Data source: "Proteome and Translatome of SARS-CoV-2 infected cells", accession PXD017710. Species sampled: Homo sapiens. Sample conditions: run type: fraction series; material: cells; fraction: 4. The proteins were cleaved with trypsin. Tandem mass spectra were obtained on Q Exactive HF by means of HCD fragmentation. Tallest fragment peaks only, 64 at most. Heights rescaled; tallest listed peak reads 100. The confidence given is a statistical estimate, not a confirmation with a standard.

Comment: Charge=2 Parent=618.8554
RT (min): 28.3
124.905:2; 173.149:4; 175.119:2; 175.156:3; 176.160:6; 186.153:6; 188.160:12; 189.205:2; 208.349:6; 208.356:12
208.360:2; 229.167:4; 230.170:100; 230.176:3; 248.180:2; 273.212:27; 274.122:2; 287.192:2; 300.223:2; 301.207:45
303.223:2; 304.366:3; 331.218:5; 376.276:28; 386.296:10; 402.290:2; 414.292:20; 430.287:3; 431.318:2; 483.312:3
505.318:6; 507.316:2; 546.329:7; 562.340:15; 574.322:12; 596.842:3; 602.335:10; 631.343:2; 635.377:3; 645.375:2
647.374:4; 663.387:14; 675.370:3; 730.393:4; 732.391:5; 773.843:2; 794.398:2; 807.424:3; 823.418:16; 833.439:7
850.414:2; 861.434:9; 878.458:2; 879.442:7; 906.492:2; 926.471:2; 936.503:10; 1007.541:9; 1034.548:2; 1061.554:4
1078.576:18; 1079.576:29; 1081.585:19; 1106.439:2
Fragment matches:
  230.17 cleaved tag
  301.21 b_1
  376.28 y_1
  273.21 a_1
  414.29 b_2
  823.42 y_5
  562.34 y_3
  663.39 y_4
  574.32 b_3
  936.50 y_6
  386.30 a_2
  861.43 b_6
  833.44 a_6
  546.33 a_3
  505.32 y_2
  732.39 b_5
  647.37 a_4
  675.37 b_4
  645.38 y_4-H2O
  274.12 internal LC[+57.0215]
Top hit: [+229.1629]-ALC[+57.0215]TGEK[+229.1629]
ID confidence: high, 95%
Mods: a TMT 6/10/11-plex tag on the N-terminus, carbamidomethylation on C3 and a TMT 6/10/11-plex tag on K7
Formula: C47[13C]8H95N11[15N]2O16S
Monoisotopic mass: 1235.6950 Da
Precursor mass error: +1.0 ppm
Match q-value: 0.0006
Measured neutral mass: 1235.696 Da
Order not shown by the fragments: none